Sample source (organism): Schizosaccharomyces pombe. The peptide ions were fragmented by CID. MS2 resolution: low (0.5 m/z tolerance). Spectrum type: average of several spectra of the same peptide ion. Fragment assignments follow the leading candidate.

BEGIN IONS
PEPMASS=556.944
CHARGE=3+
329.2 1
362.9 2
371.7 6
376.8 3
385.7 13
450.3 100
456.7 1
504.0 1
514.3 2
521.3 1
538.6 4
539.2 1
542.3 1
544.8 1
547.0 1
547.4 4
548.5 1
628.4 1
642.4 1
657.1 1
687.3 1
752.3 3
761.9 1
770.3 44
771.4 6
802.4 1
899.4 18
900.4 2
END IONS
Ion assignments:
- y7, 802.4
- y8, 899.4
- y8^2, 450.3
- b7, 770.3
- b7^2, 385.7
- b7-H2O, 752.3
- b7-H2O^2, 376.8
- b7 isotope, 771.4
- y8 isotope, 900.4
Shortlist:
1. TGHYTPIPC(cam)GNNPLK - 99%
Mods: carbamidomethylation on C9 | Formula: C73H113N21O22S | Theoretical neutral mass: 1667.8090 Da | Intensity explained: 85% | Cleavages seen: 2 of 14 | From protein: H/ACA ribonucleoprotein complex subunit cbf5 (cbf5, O14007) | Position in protein: 41-55 | Protein's organism: Schizosaccharomyces pombe